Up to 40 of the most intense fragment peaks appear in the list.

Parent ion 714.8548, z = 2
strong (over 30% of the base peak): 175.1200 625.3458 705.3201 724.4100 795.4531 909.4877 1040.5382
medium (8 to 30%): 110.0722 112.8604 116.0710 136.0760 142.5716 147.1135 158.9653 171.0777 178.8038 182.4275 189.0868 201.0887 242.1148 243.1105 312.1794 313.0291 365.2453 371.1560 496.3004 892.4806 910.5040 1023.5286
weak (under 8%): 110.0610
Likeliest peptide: STAEMNAVEAIHR
Match confidence: 99%
PTMs: none; Monoisotopic mass: 1427.6827 Da; Mass error: +8.6 ppm; Matched intensity: 67%; Backbone bonds with an ion: 9 of 12; Protein: Suppressor of tumorigenicity 7 protein (ST7, Q9NRC1); Location: 396-408; Organism: Homo sapiens
Fragment ions:
110.0722 → imm. H
171.0777 → b(2)-H2O+
175.1200 → y(1)+
189.0868 → b(2)+
201.0887 → internal AE
242.1148 → b(3)-H2O+
312.1794 → y(2)+
371.1560 → b(4)-H2O+
496.3004 → y(4)+
625.3458 → y(5)+
724.4100 → y(6)+
795.4531 → y(7)+
892.4806 → y(8)-NH3+
909.4877 → y(8)+
1040.5382 → y(9)+

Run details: The sample derives from Homo sapiens. The technique used to fragment the peptides was HCD.